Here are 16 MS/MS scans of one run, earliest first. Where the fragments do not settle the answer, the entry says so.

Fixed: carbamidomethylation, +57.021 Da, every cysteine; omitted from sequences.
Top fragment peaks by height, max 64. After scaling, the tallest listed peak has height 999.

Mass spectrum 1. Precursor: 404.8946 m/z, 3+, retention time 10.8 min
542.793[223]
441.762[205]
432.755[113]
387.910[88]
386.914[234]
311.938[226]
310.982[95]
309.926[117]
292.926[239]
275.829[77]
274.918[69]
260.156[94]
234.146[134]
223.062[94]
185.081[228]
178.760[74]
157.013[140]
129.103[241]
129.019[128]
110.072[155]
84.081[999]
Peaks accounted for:
ion	m/z
y2	234.15
y7^2+	441.76
y9^2+	542.79
y1-H2O	129.10
y7-H2O^2+	432.76
imm K-NH3	84.08
imm H	110.07
First choice: KSDLREIHSK, probability 90%

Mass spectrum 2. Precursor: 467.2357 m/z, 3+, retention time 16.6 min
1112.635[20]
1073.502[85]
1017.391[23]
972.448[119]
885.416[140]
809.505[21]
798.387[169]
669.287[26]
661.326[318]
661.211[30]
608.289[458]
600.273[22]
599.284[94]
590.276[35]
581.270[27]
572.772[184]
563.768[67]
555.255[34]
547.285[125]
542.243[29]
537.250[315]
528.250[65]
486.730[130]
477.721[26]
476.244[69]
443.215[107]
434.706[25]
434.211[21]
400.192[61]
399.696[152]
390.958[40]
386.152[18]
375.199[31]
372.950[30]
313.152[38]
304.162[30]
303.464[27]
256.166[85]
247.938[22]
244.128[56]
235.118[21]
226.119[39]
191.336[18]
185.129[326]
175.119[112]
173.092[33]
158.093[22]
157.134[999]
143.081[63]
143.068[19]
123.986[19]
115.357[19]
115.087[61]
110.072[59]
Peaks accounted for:
ion	m/z
y1	175.12
y2	304.16
y3	375.20
y4	476.24
y5	547.29
y6	661.33
y7	798.39
y7^2+	399.70
y8	885.42
y8^2+	443.22
y9	972.45
y9^2+	486.73
y10	1073.50
y10^2+	537.25
y11^2+	572.77
y12^2+	608.29
b2	185.13
b3	256.17
y1-NH3	158.09
y8-H2O^2+	434.21
y9-H2O^2+	477.72
y10-H2O^2+	528.25
y11-H2O^2+	563.77
y12-H2O^2+	599.28
a2	157.13
int. AA-CO	115.09
int. AA	143.08
int. AT	173.09
int. AAT-H2O	226.12
int. AAT	244.13
imm H	110.07
First choice: AIAATSSHNATAER, probability 99%

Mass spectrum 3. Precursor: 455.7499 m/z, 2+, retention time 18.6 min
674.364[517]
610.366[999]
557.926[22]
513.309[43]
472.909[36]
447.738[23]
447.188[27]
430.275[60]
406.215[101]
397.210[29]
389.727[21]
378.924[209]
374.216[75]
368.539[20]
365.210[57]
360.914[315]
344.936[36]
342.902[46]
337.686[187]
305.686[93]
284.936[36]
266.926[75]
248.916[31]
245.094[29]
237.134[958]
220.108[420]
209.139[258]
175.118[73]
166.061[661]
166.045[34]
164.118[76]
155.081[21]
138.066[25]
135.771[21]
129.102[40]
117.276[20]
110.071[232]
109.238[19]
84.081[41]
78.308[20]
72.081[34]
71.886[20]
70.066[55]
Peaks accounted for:
ion	m/z
y1	175.12
y4	430.28
y6	674.36
y6^2+	337.69
y7^2+	406.22
b2	237.13
y5-CH4SO	513.31
y6-CH4SO	610.37
y6-CH4SO^2+	305.69
y7-CH4SO^2+	374.22
a2	209.14
int. PM(ox)	245.09
imm P	70.07
imm V	72.08
imm H	110.07
First choice: VHPM(ox)AALR, probability 95%

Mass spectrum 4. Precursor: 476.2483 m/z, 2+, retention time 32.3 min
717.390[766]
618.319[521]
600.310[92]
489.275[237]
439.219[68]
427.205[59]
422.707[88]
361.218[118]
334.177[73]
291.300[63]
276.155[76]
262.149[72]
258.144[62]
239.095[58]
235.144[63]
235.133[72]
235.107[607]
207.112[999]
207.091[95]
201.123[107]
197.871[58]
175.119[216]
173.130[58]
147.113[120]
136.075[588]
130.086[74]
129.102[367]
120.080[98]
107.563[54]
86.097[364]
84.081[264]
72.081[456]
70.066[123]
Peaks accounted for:
ion	m/z
y1	175.12
y2	262.15
y3	361.22
y4	489.28
y5	618.32
y6	717.39
b2	235.11
b3	334.18
y5-H2O	600.31
a2	207.11
imm V	72.08
imm Y	136.08
First choice: AYVEQVSR, probability 99%

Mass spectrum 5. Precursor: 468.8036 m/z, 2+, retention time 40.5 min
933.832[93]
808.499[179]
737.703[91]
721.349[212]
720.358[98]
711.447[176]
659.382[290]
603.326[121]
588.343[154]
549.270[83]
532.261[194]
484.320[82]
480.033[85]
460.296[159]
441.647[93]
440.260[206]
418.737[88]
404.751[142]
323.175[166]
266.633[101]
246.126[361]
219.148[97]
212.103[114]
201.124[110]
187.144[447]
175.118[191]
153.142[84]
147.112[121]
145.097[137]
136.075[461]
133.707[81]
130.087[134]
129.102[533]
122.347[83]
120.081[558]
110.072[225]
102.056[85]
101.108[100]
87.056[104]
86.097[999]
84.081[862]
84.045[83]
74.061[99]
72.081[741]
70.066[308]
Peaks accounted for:
ion	m/z
y4	484.32
y6	711.45
y7	808.50
y7^2+	404.75
b3-NH3	323.18
a1	101.11
parent-NH3^2+	460.30
imm P	70.07
imm V	72.08
imm K-NH3	84.08
imm L/I	86.10
imm N	87.06
First choice: KPNLVIRP, probability 90%

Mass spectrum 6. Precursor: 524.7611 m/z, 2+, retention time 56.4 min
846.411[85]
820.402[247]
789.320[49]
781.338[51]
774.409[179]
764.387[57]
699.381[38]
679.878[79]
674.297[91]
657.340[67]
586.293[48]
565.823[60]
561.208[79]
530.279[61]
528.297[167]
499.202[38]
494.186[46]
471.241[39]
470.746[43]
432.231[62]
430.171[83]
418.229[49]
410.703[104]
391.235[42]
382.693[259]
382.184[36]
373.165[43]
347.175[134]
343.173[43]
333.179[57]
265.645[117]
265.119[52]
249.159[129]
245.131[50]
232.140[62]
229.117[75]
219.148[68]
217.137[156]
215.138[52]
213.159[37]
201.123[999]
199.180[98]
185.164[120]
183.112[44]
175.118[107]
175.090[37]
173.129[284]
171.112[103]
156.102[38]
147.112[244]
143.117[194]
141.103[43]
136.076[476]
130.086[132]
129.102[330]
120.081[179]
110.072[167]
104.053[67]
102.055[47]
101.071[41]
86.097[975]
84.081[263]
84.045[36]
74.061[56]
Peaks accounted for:
ion	m/z
y1	147.11
y3	391.24
y4	528.30
y5	657.34
y6	820.40
y6^2+	410.70
b2	229.12
b6	789.32
y1-H2O	129.10
y1-NH3	130.09
a2	201.12
int. MI-CO	217.14
int. MI	245.13
int. YEH	430.17
int. YEHM	561.21
imm E-H2O	84.05
imm K-NH3	84.08
imm L/I	86.10
imm E	102.06
imm M	104.05
imm H	110.07
imm Y	136.08
First choice: DIYEHMIK, probability 99%

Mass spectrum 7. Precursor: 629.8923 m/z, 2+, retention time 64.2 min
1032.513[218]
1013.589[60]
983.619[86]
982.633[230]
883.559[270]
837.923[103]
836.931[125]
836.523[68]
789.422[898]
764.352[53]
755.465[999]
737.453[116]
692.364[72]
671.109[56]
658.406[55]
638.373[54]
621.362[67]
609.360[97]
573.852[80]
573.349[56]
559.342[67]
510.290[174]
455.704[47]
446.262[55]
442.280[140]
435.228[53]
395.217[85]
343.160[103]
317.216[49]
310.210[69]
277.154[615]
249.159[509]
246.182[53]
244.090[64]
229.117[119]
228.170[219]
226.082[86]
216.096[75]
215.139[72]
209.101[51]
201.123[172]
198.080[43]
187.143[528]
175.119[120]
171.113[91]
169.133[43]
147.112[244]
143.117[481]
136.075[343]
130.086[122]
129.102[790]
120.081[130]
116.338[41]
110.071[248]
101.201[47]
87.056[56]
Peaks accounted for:
ion	m/z
y1	147.11
y2	246.18
y3	317.22
y4	446.26
y5	559.34
y6	658.41
y7	755.47
y8	883.56
y8^2+	442.28
y9	982.63
y10^2+	573.35
b2	277.15
b9	1013.59
y1-H2O	129.10
y1-NH3	130.09
y2-H2O	228.17
y7-H2O	737.45
a2	249.16
int. PVL	310.21
int. PVLEA	510.29
int. PVLEAV	609.36
imm Y	136.08
y10^2+ isotope	573.85
First choice: IYVKPVLEAVK, probability 99%

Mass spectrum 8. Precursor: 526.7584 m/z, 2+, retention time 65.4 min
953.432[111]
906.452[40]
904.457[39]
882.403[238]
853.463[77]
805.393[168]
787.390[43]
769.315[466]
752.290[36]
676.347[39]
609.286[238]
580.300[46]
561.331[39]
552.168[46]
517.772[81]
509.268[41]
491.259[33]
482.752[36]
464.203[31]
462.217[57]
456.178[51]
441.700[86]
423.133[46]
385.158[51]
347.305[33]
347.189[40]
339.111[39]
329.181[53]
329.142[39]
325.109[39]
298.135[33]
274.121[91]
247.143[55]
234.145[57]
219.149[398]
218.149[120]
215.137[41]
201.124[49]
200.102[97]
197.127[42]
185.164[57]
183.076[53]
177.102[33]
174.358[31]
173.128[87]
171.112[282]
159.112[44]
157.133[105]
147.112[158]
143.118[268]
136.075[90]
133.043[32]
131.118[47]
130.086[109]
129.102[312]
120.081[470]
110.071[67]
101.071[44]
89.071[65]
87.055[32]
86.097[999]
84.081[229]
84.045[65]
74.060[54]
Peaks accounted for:
ion	m/z
y1	147.11
y2	218.15
y3	347.19
y4	462.22
y5	609.29
y6	769.32
y6^2+	385.16
y7	882.40
y7^2+	441.70
y8	953.43
b2	171.11
y1-H2O	129.10
y1-NH3	130.09
y2-NH3	201.12
y3-H2O	329.18
y6-NH3	752.29
a2	143.12
int. IC	274.12
int. CFD	423.13
imm E-H2O	84.05
imm K-NH3	84.08
imm L/I	86.10
imm F	120.08
imm C(cam)	133.04
First choice: VAICFDEAK, probability 99%

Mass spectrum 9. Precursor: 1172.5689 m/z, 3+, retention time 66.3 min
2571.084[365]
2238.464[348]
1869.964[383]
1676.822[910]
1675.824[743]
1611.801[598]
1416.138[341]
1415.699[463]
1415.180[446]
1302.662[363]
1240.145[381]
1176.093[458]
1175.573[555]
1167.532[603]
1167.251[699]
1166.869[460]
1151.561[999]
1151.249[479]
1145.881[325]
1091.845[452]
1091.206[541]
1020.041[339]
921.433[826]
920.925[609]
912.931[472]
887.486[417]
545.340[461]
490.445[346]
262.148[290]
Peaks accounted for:
ion	m/z
y2	262.15
y5	545.34
y8	887.49
y15	1675.82
y21^2+	1175.57
y25^2+	1415.18
b16^2+	920.93
parent-NH3^3+	1166.87
b16^2+ isotope	921.43
y15 isotope	1676.82
First choice: EDNQTVYGMKPSQPHKPLQSM(ox)TDINDGLISR, probability 60%

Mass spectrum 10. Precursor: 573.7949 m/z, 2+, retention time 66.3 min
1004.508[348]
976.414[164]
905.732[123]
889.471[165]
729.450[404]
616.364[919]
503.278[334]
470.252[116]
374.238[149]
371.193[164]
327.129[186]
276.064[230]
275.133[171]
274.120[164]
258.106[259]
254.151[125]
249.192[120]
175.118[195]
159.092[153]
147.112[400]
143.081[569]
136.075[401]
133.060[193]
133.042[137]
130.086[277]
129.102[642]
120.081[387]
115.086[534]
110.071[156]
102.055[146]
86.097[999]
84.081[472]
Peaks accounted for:
ion	m/z
y1	147.11
y3	374.24
y4	503.28
y5	616.36
y6	729.45
y7	889.47
y8	1004.51
b2	143.08
b3	258.11
y1-H2O	129.10
y1-NH3	130.09
a2	115.09
int. CI	274.12
int. DC	276.06
int. LEQ	371.19
imm K-NH3	84.08
imm L/I	86.10
imm E	102.06
imm C(cam)	133.04
First choice: AADCILEQVK, probability 99%

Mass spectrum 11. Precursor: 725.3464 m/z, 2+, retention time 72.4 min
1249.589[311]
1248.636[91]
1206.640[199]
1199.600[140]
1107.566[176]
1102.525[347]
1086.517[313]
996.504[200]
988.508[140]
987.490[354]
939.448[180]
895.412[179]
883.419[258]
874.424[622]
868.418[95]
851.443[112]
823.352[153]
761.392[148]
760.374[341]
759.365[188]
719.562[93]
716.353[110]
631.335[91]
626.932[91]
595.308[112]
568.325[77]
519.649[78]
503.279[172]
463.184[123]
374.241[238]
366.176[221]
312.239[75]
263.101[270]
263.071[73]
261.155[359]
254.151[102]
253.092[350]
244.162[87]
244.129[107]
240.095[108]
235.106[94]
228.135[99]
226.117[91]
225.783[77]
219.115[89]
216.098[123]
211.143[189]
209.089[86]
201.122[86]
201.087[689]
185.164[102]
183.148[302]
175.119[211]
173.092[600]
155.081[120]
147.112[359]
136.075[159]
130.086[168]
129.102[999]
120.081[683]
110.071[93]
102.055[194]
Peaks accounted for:
ion	m/z
y1	147.11
y2	261.16
y3	374.24
y4	503.28
y5	631.34
y6	760.37
y7	874.42
y9	1102.53
y10	1249.59
b2	201.09
b4	463.18
y1-H2O	129.10
y1-NH3	130.09
y2-NH3	244.13
a2	173.09
parent-H2O^2+	716.35
int. LN	228.14
int. FD-CO	235.11
int. FD	263.10
imm E	102.06
imm F	120.08
First choice: AEFDLNEQEINK, probability 99%

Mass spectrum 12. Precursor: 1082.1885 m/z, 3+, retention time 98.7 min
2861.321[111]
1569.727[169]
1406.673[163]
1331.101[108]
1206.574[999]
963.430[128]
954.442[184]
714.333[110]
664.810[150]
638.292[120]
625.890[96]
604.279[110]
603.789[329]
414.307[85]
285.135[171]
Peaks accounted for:
ion	m/z
y5	638.29
y10	1206.57
y10^2+	603.79
y12	1406.67
y13	1569.73
b2	285.14
b6	714.33
b12^2+	664.81
b17-H2O^2+	954.44
First choice: FHDGKELTADDVVFTYSIPLDKDYNGER, probability 90%

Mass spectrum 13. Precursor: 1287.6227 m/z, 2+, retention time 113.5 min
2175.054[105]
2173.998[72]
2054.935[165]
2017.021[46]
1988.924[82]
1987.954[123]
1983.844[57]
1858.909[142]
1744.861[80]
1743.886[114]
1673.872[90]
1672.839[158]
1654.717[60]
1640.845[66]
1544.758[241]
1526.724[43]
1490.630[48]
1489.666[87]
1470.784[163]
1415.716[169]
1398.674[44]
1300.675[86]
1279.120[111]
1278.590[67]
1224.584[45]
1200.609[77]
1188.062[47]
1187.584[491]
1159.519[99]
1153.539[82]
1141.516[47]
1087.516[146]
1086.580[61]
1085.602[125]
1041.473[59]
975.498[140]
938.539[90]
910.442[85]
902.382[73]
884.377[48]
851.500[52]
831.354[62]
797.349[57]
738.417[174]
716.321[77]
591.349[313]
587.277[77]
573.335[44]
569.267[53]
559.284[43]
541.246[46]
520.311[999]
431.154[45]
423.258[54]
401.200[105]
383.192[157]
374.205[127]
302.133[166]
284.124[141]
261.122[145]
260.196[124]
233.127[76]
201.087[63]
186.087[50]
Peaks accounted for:
ion	m/z
y2	260.20
y3	423.26
y4	520.31
y5	591.35
y6	738.42
y7	851.50
y8	938.54
y9	1085.60
y10	1200.61
y12	1415.72
y13	1544.76
y14	1672.84
y15	1743.89
y16	1858.91
y17	1987.95
y18^2+	1087.52
y20^2+	1187.58
b2	201.09
b3	302.13
b4	401.20
b5	587.28
b6	716.32
b7	831.35
b8	902.38
b10	1159.52
b13	1489.67
b18	2054.94
y12-NH3	1398.67
y13-H2O	1526.72
b3-H2O	284.12
b4-H2O	383.19
b5-H2O	569.27
b8-H2O	884.38
b10-H2O	1141.52
a5	559.28
parent-NH3^2+	1279.12
int. PY-CO	233.13
int. PY	261.12
int. PYL	374.21
int. WED	431.15
First choice: AETVWEDAKEQSDFSLFAPYLK, probability 99%

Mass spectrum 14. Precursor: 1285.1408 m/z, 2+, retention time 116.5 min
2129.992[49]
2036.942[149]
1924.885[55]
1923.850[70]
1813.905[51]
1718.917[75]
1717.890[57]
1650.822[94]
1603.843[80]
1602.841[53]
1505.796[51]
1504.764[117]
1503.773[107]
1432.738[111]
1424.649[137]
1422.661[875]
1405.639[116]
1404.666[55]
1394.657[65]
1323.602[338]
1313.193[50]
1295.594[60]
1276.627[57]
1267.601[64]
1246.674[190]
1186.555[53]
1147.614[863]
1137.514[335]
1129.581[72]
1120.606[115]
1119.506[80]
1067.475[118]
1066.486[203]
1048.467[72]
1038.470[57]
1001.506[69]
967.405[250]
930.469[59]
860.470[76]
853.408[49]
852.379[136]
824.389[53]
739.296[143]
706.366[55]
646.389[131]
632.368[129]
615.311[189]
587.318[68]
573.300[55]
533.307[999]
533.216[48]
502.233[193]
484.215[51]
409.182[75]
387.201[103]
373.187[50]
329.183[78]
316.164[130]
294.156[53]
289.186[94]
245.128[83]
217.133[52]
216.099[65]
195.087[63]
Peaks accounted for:
ion	m/z
y3	289.19
y5	533.31
y6	646.39
y11	1147.61
y12	1246.67
y13	1432.74
y14	1503.77
y15	1602.84
y16	1717.89
b2	195.09
b3	294.16
b4	409.18
b7	739.30
b8	852.38
b9	967.41
b10	1066.49
b11	1137.51
b12	1323.60
b13	1422.66
b16^2+	824.39
b18	1923.85
b19	2036.94
b10-H2O	1048.47
b11-H2O	1119.51
b13-H2O	1404.67
b13-NH3	1405.64
a12	1295.59
a13	1394.66
parent-NH3^2+	1276.63
int. TN	216.10
int. PF-CO	217.13
int. PF	245.13
int. PFA	316.16
int. PGAF	373.19
int. PFAA	387.20
int. PGAFEI	615.31
y14 isotope	1504.76
y15 isotope	1603.84
First choice: HGVDTNDIDVAWVPGAFEIPFAAK, probability 99%

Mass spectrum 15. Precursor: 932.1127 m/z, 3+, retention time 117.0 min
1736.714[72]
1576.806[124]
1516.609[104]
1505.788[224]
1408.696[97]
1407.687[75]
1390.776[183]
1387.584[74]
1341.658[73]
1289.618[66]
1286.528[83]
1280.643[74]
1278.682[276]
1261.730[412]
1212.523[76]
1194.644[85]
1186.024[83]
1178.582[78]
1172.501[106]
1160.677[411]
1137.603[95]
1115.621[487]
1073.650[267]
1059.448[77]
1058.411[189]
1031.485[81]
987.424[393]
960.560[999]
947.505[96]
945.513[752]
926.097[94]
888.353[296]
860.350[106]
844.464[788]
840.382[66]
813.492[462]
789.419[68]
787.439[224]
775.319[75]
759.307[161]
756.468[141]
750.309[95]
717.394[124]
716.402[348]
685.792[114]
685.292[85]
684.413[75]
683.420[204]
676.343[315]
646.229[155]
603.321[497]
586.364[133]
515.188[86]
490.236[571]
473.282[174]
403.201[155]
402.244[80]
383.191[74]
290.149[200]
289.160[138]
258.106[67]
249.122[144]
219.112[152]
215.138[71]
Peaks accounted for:
ion	m/z
y2	289.16
y3	403.20
y4	490.24
y5	603.32
y6	716.40
y7	787.44
y8	844.46
y9	945.51
y11	1115.62
y12	1278.68
b4	515.19
b5	646.23
b6	759.31
b7	888.35
b8	987.42
b10	1172.50
b11	1286.53
b12	1387.58
b13	1516.61
b15	1736.71
b12-H2O^2+	685.29
b12-NH3^2+	685.79
b13-NH3^2+	750.31
b15-NH3^2+	860.35
parent-H2O^3+	926.10
int. LT	215.14
First choice: DFDHMLEVANNTEYGLTGALLSNNR, probability 99%

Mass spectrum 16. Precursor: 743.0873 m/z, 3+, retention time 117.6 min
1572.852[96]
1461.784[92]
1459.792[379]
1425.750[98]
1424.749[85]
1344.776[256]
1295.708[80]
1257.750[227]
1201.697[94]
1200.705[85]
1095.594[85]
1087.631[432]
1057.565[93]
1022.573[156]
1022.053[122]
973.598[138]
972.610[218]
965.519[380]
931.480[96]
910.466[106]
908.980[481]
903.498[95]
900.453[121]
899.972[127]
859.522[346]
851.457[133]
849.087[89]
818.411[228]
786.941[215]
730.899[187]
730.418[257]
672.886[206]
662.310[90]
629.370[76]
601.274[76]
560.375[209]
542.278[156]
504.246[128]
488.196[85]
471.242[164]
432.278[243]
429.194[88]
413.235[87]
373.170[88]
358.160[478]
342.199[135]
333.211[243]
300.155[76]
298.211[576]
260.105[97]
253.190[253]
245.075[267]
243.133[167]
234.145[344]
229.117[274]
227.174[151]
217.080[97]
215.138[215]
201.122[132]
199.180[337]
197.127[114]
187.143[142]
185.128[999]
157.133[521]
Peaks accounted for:
ion	m/z
y2	234.15
y3	333.21
y4	432.28
y5	560.38
y8	859.52
y9	972.61
y10	1087.63
y11	1200.71
y12	1257.75
y12^2+	629.37
y13	1344.78
y13^2+	672.89
y14	1459.79
y15^2+	786.94
y16^2+	851.46
y17^2+	908.98
y18^2+	965.52
y19^2+	1022.05
y20^2+	1057.57
b2	185.13
b3	298.21
y17-H2O^2+	899.97
y17-NH3^2+	900.45
a2	157.13
int. IL-CO	199.18
int. LD-CO	201.12
int. EI-CO	215.14
int. DE-CO	217.08
int. IL	227.17
int. LD	229.12
int. EI	243.13
int. DE	245.08
int. IDA	300.16
int. ILD	342.20
int. LDE	358.16
int. IDSG	373.17
int. AILD	413.24
int. ILDE	471.24
First choice: IAILDEIDSGLDIDALKVVSK, probability 99%

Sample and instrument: The sample derives from Bacillus atrophaeus ATCC 9372. Sample details: strain: ATCC 9372; material: spores; extract: SDS-PAGE single band, trypsin digest. The sample was digested using trypsin. Mass spectrometer used: Q Exactive HF.